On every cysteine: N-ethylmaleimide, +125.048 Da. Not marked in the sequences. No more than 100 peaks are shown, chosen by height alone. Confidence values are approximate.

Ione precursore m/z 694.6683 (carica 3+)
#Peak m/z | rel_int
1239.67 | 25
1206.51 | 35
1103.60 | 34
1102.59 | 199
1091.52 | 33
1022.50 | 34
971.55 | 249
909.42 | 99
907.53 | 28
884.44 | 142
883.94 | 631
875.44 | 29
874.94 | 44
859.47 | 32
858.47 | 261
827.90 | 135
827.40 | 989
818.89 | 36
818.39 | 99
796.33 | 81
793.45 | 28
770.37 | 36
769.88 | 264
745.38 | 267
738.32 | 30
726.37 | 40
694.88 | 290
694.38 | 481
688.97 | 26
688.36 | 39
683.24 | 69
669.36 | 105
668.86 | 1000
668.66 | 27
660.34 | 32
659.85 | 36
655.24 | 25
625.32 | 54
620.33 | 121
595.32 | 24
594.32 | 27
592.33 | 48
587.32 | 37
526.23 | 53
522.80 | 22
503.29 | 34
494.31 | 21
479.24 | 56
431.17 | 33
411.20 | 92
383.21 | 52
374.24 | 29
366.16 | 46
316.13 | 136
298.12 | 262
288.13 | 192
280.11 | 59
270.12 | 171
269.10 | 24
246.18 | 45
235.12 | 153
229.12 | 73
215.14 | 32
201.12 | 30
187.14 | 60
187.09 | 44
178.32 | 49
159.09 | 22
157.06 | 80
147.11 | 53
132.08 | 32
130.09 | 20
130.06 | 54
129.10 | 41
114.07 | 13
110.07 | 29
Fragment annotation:
- y12++, 668.86
- y15++, 827.40
- y16++, 883.94
- y7, 745.38
- y14++, 769.88
- b2-H2O, 298.12
- y8, 858.47
- y9, 971.55
- y10, 1102.59
- a2, 288.13
- int. PH, 235.12
- y16++ isotope, 884.44
- b2, 316.13
- y15++ isotope, 827.90
- y11++, 620.33
- y12++ isotope, 669.36
- y15-H2O++, 818.39
- b3-H2O, 411.20
- int. ID, 229.12
- int. PHMI, 479.24
- b4-H2O, 526.23
- y1, 147.11
- int. PHMII, 592.33
- int. PHM, 366.16
- y2, 246.18
- y16-H2O++, 874.94
- y1-H2O, 129.10
- y13++, 726.37
- y6, 688.36
- y15-H2O++ isotope, 818.89
- y12-H2O++, 659.85
- y10 isotope, 1103.60
- y4, 503.29
- y12-NH3++, 660.34
- y8 isotope, 859.47
- int. ID-CO, 201.12
- immonium H, 110.07
- y16-H2O++ isotope, 875.44
- y3, 374.24
- int. HM, 269.10
- immonium W, 159.09
- y1-NH3, 130.09
Proposed sequence: EWIDSDPHMIIGNAEQVK (confidence 99%)
Modifications: none | Chemical formula: C91H140N24O30S | Calculated monoisotopic mass: 2080.9888 Da | Precursor error: -2.7 ppm | Share of listed intensity explained: 74% | Bond coverage: 15 of 17 | Order taken from the database: E1-W2, N13-A14

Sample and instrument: The study's record names Yarrowia lipolytica and Rhodotorula toruloides. Recorded for this sample: strain: IFO0880; material: cells; method: label-free data-dependent acquisition, Orbitrap Fusion Lumos. Proteolysis: trypsin. Note that fragmentation was by HCD.